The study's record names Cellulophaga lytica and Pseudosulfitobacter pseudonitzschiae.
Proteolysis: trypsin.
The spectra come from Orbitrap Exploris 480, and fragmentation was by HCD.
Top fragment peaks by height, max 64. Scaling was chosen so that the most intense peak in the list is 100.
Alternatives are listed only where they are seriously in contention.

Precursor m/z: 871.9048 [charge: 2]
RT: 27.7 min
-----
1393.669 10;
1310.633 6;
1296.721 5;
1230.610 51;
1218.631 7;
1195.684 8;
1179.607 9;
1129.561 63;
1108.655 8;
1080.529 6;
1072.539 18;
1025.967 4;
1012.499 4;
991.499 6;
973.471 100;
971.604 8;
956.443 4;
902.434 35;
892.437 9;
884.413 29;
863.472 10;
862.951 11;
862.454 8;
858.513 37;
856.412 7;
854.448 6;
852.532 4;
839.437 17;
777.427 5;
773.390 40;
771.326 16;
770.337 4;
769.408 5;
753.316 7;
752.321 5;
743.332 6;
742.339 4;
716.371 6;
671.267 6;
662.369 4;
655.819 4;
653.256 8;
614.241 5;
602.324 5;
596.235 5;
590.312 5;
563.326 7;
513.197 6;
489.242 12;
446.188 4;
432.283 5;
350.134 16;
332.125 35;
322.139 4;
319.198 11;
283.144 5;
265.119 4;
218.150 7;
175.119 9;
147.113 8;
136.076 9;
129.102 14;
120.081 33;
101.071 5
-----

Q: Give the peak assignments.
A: y_1 at 175.12 | y_4 at 489.24 | y_5 at 602.32 | y_6 at 716.37 | y_7 at 773.39 | y_8 at 902.43 | y_9 at 973.47 | y_10 at 1072.54 | y_11 at 1129.56 | y_12 at 1230.61 | y_13 at 1393.67 | b_3 at 350.13 | b_4 at 513.20 | b_5 at 614.24 | b_6 at 671.27 | b_7 at 770.34 | y_9-NH3 at 956.44 | b_3-H2O at 332.13 | b_5-H2O at 596.24 | b_6-H2O at 653.26 | b_7-H2O at 752.32 | a_3 at 322.14 | a_7 at 742.34 | internal YT at 265.12 | imm(F) at 120.08 | imm(Y) at 136.08

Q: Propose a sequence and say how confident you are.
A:
  DSFYTGVAEGNINAER (99%)

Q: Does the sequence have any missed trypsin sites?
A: No.

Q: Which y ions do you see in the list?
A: y1, y4, y5, y6, y7, y8, y9, y10, y11, y12 and y13.